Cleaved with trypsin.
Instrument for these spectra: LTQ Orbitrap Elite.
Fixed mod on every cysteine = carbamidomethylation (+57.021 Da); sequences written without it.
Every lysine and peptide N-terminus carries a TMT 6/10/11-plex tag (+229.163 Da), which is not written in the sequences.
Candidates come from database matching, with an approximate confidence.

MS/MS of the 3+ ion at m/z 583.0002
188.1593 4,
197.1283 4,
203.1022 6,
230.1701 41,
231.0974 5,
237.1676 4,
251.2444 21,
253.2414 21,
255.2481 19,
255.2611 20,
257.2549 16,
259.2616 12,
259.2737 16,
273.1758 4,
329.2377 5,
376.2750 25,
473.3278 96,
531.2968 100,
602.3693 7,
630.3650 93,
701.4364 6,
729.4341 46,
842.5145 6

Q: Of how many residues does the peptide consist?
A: The peptide is 12 residues long.

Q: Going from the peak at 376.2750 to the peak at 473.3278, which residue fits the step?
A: Gap 97.0528: proline (P), residue mass 97.0528.

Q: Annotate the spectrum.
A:
* 376.2750 = y1 +K
* 473.3278 = y2 +P
* 237.1676 = y2++
* 329.2377 = b1 +V
* 531.2968 = b3 +SD
* 630.3650 = b4 +V
* 729.4341 = b5 +V
* 842.5145 = b6 +L
* 602.3693 = a4
* 701.4364 = a5
* 203.1022 = int. TE-CO
* 231.0974 = int. TE
* 230.1701 = cleaved tag

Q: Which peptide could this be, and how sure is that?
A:
1) VSDVVLTESDPK [0.99]